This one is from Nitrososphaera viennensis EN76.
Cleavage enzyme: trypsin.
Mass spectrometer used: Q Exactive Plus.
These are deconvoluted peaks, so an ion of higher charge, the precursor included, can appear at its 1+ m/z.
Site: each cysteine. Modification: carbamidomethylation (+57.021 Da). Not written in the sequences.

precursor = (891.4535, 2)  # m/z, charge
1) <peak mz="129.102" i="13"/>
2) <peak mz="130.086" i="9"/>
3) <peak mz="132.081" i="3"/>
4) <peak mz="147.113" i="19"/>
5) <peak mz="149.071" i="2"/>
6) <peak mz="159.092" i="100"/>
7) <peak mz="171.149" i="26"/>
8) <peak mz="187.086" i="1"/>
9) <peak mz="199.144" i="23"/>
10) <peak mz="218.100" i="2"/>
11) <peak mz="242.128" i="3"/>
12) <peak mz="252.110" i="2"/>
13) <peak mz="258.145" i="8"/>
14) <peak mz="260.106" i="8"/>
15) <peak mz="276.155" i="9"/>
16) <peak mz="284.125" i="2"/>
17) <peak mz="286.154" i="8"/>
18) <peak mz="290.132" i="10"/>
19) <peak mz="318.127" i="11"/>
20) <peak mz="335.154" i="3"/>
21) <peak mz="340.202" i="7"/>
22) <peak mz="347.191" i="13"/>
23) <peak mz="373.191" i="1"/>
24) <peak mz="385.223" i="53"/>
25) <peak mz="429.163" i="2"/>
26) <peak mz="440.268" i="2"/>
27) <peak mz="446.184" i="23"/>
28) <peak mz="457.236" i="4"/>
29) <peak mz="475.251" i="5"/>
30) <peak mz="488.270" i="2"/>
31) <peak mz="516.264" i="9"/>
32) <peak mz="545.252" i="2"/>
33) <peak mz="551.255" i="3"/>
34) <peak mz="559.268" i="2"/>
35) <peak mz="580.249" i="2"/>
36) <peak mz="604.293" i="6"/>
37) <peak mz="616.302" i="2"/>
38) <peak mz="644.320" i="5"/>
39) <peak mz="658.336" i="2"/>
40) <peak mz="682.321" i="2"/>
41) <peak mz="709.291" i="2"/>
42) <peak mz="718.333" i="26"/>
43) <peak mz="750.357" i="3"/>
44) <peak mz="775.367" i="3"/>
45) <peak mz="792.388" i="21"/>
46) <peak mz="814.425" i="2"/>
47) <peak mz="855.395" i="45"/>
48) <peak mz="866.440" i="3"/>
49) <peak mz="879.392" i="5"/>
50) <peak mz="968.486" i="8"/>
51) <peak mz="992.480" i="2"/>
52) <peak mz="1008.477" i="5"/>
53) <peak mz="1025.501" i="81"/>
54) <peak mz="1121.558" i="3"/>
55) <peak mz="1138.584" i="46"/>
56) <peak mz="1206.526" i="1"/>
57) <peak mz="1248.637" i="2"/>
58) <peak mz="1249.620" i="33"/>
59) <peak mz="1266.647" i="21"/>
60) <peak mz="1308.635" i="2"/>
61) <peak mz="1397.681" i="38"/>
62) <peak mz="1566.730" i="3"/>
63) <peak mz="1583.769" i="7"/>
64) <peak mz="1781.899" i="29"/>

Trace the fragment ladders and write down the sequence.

Precursor m/z 891.4535 at 2+ works out to 1780.892 Da neutral mass.

The y series is read from the C-terminus and starts from water plus a proton (19.018):
y1 147.113: +128.095 = K
y2 276.155: +129.042 = E
y3 347.191: +71.036 = A
y4 475.251: +128.060 = Q
y5 604.293: +129.042 = E
y6 718.333: +114.040 = N
y7 855.395: +137.062 = H
y8 968.486: +113.091 = L/I
y9 1025.501: +57.015 = G
y10 1138.584: +113.083 = L/I
y11 1266.647: +128.063 = Q
y12 1397.681: +131.034 = M
y13 1583.769: +186.088 = W
Final y -> MH+: 198.13 = possibly V + V

From a start of one proton (1.007), the b ions read from the N-terminal end:
b2 199.144: +198.137 = possibly V + V
b3 385.223: +186.079 = W
b4 516.264: +131.041 = M
b5 644.320: +128.056 = Q
b7 814.425: +170.105 = a gap that may be A + V, or G + L/I (this step gives no order)

These steps get as far as [gap 198.137]WMQLGLHNEQAEK, leaving the gaps open. Any L could be I.

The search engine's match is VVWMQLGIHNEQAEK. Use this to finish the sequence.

- VV: calculated 198.137, observed 198.137
The whole peptide comes to 1780.893 Da, against 1780.892 measured.

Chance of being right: 0.99
Peak assignments:
147.113  y1
276.155  y2
347.191  y3
475.251  y4
604.293  y5
718.333  y6
855.395  y7
968.486  y8
1025.501  y9
1138.584  y10
1266.647  y11
1397.681  y12
1583.769  y13
792.388  y13²⁺
199.144  b2
385.223  b3
516.264  b4
644.320  b5
814.425  b7
129.102  y1-H2O
130.086  y1-NH3
258.145  y2-H2O
457.236  y4-H2O
1008.477  y9-NH3
1121.558  y10-NH3
1248.637  y11-H2O
1249.620  y11-NH3
1566.730  y13-NH3
171.149  a2
488.270  a4
1781.899  p
252.110  int HN
260.106  int MQ
286.154  int VW
290.132  int WM-CO
318.127  int WM
373.191  int MQL
446.184  int WMQ
545.252  int VWMQ
559.268  int WMQL
159.092  Imm-W